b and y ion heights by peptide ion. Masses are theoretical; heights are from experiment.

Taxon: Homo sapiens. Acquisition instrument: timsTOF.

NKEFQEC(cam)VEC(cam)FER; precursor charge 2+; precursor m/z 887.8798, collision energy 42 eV
304.162 69 y2
372.188 100 b3
451.230 39 y3
519.256 87 b4
611.261 99 y4
647.315 83 b5
740.303 89 y5
776.357 35 b6
839.372 36 y6
999.402 21 y7
1035.456 51 b8
1128.445 9 y8
1164.499 28 b9
1256.503 19 y9
1403.572 44 y10

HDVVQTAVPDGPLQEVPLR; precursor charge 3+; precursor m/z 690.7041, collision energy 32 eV
340.672 30 b6(2+)
385.256 33 y3
451.230 100 b4
476.285 30 y8(2+)
562.309 13 y10(2+)
610.835 33 y11(2+)
613.367 43 y5
680.336 25 b6
729.373 29 b14(2+)
741.425 44 y6
751.373 41 b7
850.442 40 b8
854.509 28 y7
951.562 15 y8
1008.584 31 y9
1119.543 12 b11
1123.611 27 y10
1220.663 11 y11

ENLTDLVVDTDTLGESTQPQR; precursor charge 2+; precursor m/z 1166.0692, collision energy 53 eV
244.093 50 b2
357.177 52 b3
400.230 62 y3
458.225 30 b4
528.289 29 y4
573.251 24 b5
629.337 17 y5
686.336 100 b6
716.369 14 y6
785.404 67 b7
845.411 22 y7
884.472 50 b8
902.433 58 y8
999.499 27 b9
1015.517 15 y9
1100.547 51 b10
1116.564 11 y10
1215.574 5 b11
1231.591 40 y11
1332.639 22 y12
1429.706 26 b13
1447.666 27 y13
1546.734 34 y14

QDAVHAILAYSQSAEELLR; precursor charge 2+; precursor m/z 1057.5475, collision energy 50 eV
414.198 87 b4
530.330 79 y4
551.257 78 b5
622.294 89 b6
735.378 60 b7
817.441 44 y7
848.462 12 b8
919.500 32 b9
945.500 62 y8
1032.532 46 y9
1082.563 20 b10
1169.595 100 b11
1195.595 71 y10
1379.717 10 y12

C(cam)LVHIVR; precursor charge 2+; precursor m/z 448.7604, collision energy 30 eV
274.122 53 b2
274.187 44 y2
373.190 77 b3
387.271 79 y3
510.249 8 b4
524.330 90 y4
623.399 100 y5
736.483 82 y6

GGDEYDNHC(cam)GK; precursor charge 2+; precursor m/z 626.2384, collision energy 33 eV
230.077 20 b3
359.120 18 b4
364.165 100 y3
501.224 2 y4
522.183 10 b5
615.267 14 y5
637.210 25 b6
730.294 20 y6
888.312 10 b8
893.357 18 y7
1022.400 14 y8

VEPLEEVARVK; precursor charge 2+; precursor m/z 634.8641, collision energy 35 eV
326.171 67 b3
439.255 16 b4
568.298 22 b5
796.409 20 b7
830.473 100 y7
943.557 45 y8
1023.547 7 b9
1040.610 11 y9

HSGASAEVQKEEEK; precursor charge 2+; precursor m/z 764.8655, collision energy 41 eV
225.098 78 b2
353.157 40 b4
405.198 100 y3
534.241 89 y4
640.269 48 b7
662.336 38 y5
739.337 24 b8
790.394 38 y6
867.396 50 b9
889.463 19 y7
1018.505 31 y8
1089.542 32 y9
1176.574 23 y10
1253.576 43 b12
1391.665 27 y13

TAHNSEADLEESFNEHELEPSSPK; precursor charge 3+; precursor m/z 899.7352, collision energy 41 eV
244.166 92 y2
310.151 58 b3
413.670 75 b8(2+)
424.194 8 b4
511.226 47 b5
512.259 70 y9(2+)
515.282 35 y5
534.733 100 b10(2+)
640.269 43 b6
644.325 45 y6
711.306 55 b7
815.373 36 y14(2+)
826.333 44 b8
879.894 58 y15(2+)
886.452 62 y8
939.417 24 b9
993.950 48 y17(2+)
1023.511 75 y9
1029.469 58 y18(2+)
1091.962 30 b19(2+)
1093.990 90 y19(2+)
1137.506 59 y20(2+)
1184.004 80 b21(2+)
1545.645 32 b14

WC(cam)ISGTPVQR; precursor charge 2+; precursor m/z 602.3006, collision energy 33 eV
347.117 66 b2
460.201 68 b3
499.299 64 y4
600.346 30 y5
604.255 31 b5
657.368 31 y6
744.400 100 y7
857.484 31 y8
1017.515 35 y9

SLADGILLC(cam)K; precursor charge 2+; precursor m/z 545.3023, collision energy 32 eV
272.160 100 b3
307.143 90 y2
420.228 59 y3
444.209 26 b5
533.312 64 y4
646.396 27 y5
703.417 68 y6
818.444 59 y7
889.481 86 y8
1002.565 51 y9